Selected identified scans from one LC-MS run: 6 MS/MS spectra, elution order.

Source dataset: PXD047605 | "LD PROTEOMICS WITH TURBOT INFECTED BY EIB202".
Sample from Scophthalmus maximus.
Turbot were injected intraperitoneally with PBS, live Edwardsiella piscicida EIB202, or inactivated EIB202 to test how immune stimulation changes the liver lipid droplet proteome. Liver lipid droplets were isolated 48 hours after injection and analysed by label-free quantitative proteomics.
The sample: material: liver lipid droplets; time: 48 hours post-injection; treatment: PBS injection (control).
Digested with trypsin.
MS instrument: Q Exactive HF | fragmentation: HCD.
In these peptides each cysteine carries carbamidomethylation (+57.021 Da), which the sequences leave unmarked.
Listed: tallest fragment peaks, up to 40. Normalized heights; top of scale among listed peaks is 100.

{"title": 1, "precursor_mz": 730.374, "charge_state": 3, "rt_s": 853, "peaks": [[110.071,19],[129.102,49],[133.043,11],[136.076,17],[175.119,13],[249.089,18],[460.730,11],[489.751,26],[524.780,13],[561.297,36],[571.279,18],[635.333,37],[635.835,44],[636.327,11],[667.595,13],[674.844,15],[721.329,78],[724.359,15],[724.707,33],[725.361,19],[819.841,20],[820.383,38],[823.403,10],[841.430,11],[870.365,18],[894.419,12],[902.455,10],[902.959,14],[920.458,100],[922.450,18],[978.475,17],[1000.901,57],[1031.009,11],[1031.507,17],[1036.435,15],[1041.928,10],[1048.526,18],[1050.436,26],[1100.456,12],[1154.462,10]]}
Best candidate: KGAEGIIGDHYKPGSGQVYGR [0.90]
Ion assignments: [(920.458, "y9"), (635.835, "b12(2+) iso1"), (635.333, "b12(2+)"), (724.707, "prec-17(3+)"), (489.751, "b10(2+)"), (110.071, "immonium H"), (571.279, "b11(2+)"), (1031.507, "y10-17"), (136.076, "immonium Y"), (724.359, "prec-18(3+)"), (674.844, "y12(2+)"), (902.959, "y17(2+) iso1"), (524.780, "y10(2+)"), (175.119, "y1"), (1031.009, "y20(2+)"), (841.430, "b9"), (460.730, "y9(2+)"), (902.455, "y17(2+)"), (823.403, "y8")]

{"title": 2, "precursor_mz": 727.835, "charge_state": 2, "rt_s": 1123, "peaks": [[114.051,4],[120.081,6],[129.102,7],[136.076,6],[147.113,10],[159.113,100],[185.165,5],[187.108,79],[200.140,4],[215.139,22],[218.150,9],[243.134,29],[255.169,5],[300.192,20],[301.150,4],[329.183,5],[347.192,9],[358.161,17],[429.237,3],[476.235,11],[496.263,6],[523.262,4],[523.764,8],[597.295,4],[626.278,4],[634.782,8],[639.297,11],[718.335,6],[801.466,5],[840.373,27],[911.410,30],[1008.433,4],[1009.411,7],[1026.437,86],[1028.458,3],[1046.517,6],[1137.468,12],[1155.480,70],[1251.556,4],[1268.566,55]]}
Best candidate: SVLEDANSYEEAK [0.99]
Ion assignments: [(159.113, "a2"), (1026.437, "y9"), (187.108, "b2"), (1155.480, "y10"), (1268.566, "y11"), (911.410, "y8"), (243.134, "internal LE"), (840.373, "y7"), (215.139, "internal LE-28"), (300.192, "b3"), (358.161, "internal LED"), (1137.468, "y10-18"), (476.235, "y4"), (639.297, "y5"), (147.113, "y1"), (347.192, "y3"), (218.150, "y2"), (634.782, "y11(2+)"), (1009.411, "y9-17"), (129.102, "y1-18"), (136.076, "immonium Y"), (329.183, "y3-18"), (626.278, "y11-17(2+)"), (1008.433, "y9-18"), (200.140, "y2-18"), (429.237, "b4")]

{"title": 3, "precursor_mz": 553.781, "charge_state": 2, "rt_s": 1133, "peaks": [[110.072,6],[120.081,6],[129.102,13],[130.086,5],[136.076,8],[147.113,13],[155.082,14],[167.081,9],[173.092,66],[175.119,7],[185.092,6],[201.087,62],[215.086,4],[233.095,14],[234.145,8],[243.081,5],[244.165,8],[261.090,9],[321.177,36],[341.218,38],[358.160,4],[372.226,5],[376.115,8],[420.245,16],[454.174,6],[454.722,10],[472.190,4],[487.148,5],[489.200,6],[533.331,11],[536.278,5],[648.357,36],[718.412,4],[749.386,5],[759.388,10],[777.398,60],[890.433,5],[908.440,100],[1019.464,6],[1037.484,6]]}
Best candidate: EMQTYIPPK [0.99]
Ion assignments: [(341.218, "y3"), (233.095, "a2"), (129.102, "y1-18"), (147.113, "y1"), (261.090, "b2"), (136.076, "immonium Y"), (244.165, "y2"), (130.086, "y1-17"), (243.081, "b2-18"), (718.412, "y6"), (472.190, "b4-18")]
Probable co-eluting peptide: AEMEDLVSSK, charge 2, m/z 554.76; its peaks: b2 201.087, y2 234.145, y3 321.177, y4 420.245, y5 533.331, y6 648.357, y7 777.398, y8 908.440, y9 1037.484

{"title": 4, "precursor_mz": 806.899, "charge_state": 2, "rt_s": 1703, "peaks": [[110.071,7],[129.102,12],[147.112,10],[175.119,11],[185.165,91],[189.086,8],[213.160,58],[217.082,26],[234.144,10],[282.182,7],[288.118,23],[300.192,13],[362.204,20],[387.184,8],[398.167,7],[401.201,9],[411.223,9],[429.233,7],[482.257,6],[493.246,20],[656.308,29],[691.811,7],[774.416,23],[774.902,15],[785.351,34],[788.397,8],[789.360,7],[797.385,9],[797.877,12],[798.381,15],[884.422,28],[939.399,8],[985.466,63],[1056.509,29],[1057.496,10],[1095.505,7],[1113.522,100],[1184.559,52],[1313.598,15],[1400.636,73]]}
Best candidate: LVSEAGATVEYMGASK [0.99]
Ion assignments: [(1113.522, "y11"), (185.165, "a2"), (1400.636, "y14"), (985.466, "y9"), (213.160, "b2"), (1184.559, "y12"), (785.351, "y7"), (1056.509, "y10"), (656.308, "y6"), (884.422, "y8"), (217.082, "internal SE"), (288.118, "internal SEA"), (362.204, "y4"), (493.246, "y5"), (1313.598, "y13"), (798.381, "prec-17(2+)"), (300.192, "b3"), (129.102, "y1-18"), (147.112, "y1"), (234.144, "y2"), (401.201, "internal ATVE"), (411.223, "b4-18"), (189.086, "internal SE-28"), (429.233, "b4"), (691.811, "y14-18(2+)"), (1095.505, "y11-18"), (282.182, "b3-18"), (482.257, "b5-18")]

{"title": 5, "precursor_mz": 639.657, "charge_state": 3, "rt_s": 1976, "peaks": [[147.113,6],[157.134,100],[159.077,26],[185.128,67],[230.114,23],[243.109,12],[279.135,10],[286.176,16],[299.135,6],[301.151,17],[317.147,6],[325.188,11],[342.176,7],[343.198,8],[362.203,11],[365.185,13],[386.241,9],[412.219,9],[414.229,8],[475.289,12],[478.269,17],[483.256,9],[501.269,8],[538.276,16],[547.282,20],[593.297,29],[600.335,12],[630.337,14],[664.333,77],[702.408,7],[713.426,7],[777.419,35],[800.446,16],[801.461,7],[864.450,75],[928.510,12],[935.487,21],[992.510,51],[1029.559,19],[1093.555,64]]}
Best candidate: NQVTAIAEDGSEQVINTK [0.90]
Ion assignments: [(243.109, "b2"), (475.289, "y4"), (362.203, "y3"), (343.198, "y6-17(2+)"), (702.408, "y6"), (342.176, "b3"), (147.113, "y1")]
Probable co-eluting peptide: AITGASLADIM[Oxidation]AK, charge 2, m/z 639.34; its peaks: b2 185.128, b3 286.176, y3 365.185, y4 478.269, b6 501.269, y5 593.297, y6 664.333, y7 777.419, y8 864.450, y9 935.487, y10 992.510, y11 1093.555

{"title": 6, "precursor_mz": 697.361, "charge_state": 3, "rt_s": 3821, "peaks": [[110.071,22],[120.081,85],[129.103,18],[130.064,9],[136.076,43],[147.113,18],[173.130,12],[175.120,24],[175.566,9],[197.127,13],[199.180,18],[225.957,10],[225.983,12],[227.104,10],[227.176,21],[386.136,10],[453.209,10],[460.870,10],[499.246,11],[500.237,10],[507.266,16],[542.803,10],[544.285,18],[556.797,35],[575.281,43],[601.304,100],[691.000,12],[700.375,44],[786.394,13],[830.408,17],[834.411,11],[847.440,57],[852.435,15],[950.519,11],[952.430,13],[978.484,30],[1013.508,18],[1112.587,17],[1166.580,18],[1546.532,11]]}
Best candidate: LM[Oxidation]HFLQLNVMFVGGPNTR [0.90]
Ion assignments: [(601.304, "y6"), (120.081, "immonium F"), (847.440, "y8"), (700.375, "y7"), (556.797, "b9(2+)"), (978.484, "y9"), (175.120, "y1"), (110.071, "immonium H"), (1013.508, "b8"), (544.285, "y5"), (830.408, "y8-17"), (1112.587, "b9"), (507.266, "b8(2+)"), (197.127, "b2-64"), (786.394, "b6")]